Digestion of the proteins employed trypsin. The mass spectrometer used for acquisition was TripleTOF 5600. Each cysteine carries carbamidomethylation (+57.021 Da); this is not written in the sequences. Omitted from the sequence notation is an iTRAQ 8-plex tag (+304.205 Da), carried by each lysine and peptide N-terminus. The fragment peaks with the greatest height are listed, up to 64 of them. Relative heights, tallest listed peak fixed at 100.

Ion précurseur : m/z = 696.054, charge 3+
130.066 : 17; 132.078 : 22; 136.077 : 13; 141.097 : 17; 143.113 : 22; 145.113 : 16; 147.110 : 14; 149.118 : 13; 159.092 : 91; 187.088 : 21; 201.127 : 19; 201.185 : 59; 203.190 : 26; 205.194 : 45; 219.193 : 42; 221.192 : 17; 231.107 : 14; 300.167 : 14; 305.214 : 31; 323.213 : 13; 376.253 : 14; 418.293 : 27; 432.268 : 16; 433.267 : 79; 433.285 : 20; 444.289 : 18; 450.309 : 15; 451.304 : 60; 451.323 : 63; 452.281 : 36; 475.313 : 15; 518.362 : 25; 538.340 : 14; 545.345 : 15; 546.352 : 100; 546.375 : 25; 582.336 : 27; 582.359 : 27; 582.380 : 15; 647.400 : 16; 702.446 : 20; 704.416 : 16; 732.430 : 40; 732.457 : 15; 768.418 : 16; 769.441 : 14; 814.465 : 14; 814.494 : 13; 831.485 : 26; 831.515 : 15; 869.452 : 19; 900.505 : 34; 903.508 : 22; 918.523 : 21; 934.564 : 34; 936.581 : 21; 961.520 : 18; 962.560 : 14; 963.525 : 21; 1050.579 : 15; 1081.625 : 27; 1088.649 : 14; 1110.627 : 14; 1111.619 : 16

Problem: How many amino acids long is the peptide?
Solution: 12 amino acid residues.

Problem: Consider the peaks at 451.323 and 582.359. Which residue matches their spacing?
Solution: They sit 131.036 apart, and that matches methionine (M) (residue mass 131.040).

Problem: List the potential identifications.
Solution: QLWVSLGETWMK
Est. probability: 0.99
Other candidates: -

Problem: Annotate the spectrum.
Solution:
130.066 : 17 ?; 132.078 : 22 ?; 136.077 : 13 ?; 141.097 : 17 ?; 143.113 : 22 ?; 145.113 : 16 ?; 147.110 : 14 ?; 149.118 : 13 ?; 159.092 : 91 imm. W; 187.088 : 21 ?; 201.127 : 19 ?; 201.185 : 59 ?; 203.190 : 26 ?; 205.194 : 45 ?; 219.193 : 42 ?; 221.192 : 17 ?; 231.107 : 14 ?; 300.167 : 14 ?; 305.214 : 31 intact tag; 323.213 : 13 ?; 376.253 : 14 ?; 418.293 : 27 ?; 432.268 : 16 ?; 433.267 : 79 b1; 433.285 : 20 ?; 444.289 : 18 ?; 450.309 : 15 ?; 451.304 : 60 ?; 451.323 : 63 y1; 452.281 : 36 ?; 475.313 : 15 ?; 518.362 : 25 a2; 538.340 : 14 ?; 545.345 : 15 ?; 546.352 : 100 b2; 546.375 : 25 ?; 582.336 : 27 ?; 582.359 : 27 y2; 582.380 : 15 ?; 647.400 : 16 ?; 702.446 : 20 ?; 704.416 : 16 ?; 732.430 : 40 b3; 732.457 : 15 ?; 768.418 : 16 ?; 769.441 : 14 ?; 814.465 : 14 b4-NH3; 814.494 : 13 ?; 831.485 : 26 ?; 831.515 : 15 b4; 869.452 : 19 ?; 900.505 : 34 ?; 903.508 : 22 ?; 918.523 : 21 b5; 934.564 : 34 ?; 936.581 : 21 ?; 961.520 : 18 ?; 962.560 : 14 ?; 963.525 : 21 ?; 1050.579 : 15 ?; 1081.625 : 27 ?; 1088.649 : 14 b7; 1110.627 : 14 ?; 1111.619 : 16 ?

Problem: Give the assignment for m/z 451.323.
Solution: The peak at m/z 451.323 is y1: the last residue (K), charge 1+.